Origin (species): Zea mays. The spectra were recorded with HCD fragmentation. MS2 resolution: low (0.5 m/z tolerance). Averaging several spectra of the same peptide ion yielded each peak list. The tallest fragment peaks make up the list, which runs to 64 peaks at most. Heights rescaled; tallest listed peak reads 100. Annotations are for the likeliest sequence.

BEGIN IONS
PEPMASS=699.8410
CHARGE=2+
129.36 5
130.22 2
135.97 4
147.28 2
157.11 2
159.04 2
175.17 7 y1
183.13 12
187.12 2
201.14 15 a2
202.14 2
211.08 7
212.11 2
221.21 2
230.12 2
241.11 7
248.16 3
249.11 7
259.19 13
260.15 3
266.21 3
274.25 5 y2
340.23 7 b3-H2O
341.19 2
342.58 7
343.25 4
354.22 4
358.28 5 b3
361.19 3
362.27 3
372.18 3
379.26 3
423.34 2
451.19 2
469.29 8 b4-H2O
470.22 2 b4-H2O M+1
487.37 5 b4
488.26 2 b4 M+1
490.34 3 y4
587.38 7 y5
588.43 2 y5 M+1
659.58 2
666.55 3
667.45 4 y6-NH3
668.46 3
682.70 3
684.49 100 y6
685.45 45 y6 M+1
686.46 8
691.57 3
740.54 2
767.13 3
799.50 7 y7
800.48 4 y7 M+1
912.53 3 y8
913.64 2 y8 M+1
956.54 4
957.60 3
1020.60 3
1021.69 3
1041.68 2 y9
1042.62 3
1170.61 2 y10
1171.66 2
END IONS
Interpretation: EVEELDPPSEVR (99%)
Elemental formula: C59H95N15O24 | Monoisotopic mass: 1397.6674 Da | Intensity explained: 60% | Backbone bonds with an ion: 9 of 11